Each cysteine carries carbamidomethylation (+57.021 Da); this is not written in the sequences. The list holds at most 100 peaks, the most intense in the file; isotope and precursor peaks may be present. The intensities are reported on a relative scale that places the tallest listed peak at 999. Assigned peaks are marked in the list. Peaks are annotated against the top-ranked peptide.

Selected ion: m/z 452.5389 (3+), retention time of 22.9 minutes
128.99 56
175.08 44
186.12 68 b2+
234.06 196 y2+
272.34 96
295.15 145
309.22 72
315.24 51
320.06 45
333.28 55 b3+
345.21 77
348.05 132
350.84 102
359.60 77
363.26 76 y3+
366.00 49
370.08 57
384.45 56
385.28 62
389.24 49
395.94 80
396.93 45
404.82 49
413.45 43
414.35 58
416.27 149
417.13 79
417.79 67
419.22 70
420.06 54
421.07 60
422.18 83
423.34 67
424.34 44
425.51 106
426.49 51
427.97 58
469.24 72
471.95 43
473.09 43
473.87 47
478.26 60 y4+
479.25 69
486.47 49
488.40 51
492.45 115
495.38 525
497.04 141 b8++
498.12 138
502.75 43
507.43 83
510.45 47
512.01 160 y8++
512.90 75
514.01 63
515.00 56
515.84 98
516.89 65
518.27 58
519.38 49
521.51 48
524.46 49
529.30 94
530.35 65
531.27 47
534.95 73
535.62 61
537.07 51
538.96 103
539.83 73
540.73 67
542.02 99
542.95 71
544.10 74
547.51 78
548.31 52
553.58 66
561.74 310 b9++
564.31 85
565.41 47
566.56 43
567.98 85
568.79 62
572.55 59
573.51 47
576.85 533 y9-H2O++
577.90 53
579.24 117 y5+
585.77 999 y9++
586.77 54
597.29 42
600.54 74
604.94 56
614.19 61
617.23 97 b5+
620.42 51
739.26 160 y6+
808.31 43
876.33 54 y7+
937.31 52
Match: GKFFHCTDESK, 99%
PTMs: only the fixed ones
Molecular formula: C59H86N16O19S
Intensity explained: 33%
Measured neutral mass: 1354.595 Da
Stretches of unproven order: G1-K2, S10-K11

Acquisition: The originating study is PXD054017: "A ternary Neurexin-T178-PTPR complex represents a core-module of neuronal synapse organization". The study covers Mus musculus and Rattus norvegicus. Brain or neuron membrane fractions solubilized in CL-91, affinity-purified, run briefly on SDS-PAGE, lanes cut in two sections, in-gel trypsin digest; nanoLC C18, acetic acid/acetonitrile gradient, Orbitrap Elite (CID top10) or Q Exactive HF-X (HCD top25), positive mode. Experimental condition: material: brain membrane fraction; genotype: NRX3 knockout; treatment: affinity purification with anti-NRX3; method: Orbitrap Elite, CID top10. Enzyme: trypsin. Fragmentation mode: CID. Fragment tolerance: 0.5 m/z.